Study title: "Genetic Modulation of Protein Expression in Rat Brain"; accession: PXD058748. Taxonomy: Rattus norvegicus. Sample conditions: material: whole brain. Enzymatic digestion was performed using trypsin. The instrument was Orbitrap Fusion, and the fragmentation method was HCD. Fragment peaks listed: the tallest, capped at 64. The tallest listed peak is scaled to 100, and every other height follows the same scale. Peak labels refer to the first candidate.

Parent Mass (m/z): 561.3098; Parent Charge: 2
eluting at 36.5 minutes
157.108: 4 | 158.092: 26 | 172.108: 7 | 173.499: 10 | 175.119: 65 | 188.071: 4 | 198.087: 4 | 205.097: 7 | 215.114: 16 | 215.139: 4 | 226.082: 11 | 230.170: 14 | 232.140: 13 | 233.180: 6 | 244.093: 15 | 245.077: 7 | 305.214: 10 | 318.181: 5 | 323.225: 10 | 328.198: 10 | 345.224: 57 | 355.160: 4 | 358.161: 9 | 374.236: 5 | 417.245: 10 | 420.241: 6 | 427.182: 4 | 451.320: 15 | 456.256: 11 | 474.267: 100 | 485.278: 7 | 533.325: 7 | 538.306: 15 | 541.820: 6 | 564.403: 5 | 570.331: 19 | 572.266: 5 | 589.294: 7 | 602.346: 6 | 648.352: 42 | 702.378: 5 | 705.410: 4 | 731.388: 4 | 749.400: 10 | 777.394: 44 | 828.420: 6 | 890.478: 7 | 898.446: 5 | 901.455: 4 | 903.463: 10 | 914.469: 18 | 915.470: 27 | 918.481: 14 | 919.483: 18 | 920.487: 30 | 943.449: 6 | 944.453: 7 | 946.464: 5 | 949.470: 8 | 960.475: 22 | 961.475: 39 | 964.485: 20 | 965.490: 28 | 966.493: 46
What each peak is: 175.12 y_1 +R; 232.14 y_2 +G; 345.22 y_3 +L; 474.27 y_4 +E; 589.29 y_5 +D; 702.38 y_6 +L; 420.24 b_1 +[TMTpro]-D; 533.33 b_2 +L; 648.35 b_3 +D; 777.39 b_4 +E; 890.48 b_5 +L; 157.11 y_1-H2O; 158.09 y_1-NH3; 215.11 y_2-NH3; 328.20 y_3-NH3; 456.26 y_4-H2O; 572.27 y_5-NH3; 749.40 a_4; 245.08 internal DE; 358.16 internal LDE; 305.21 intact tag
First choice: [TMTpro]-DLDELGR [70%]; else something else [30%]